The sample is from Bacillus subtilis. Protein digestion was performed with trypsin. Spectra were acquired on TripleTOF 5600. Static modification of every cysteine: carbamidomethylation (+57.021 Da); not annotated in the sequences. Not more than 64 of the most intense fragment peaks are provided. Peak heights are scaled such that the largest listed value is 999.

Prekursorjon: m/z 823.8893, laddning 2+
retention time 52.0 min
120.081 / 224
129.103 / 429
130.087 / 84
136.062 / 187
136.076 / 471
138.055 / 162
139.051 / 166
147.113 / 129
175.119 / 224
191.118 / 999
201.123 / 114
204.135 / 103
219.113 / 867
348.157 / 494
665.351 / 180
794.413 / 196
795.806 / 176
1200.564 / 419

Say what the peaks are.
175.119 is y1 +R; 665.351 is y5; 794.413 is y6 +E; 1200.564 is y9 +YQD; 219.113 is b2 +AF; 348.157 is b3 +E; 191.118 is a2; 120.081 is imm F; 136.076 is imm Y

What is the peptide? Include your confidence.
  AFEVYQDEVVYER (very high)

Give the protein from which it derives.
CTP synthase (pyrG, P13242), residues 446 to 458.

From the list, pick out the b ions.
b2 and b3.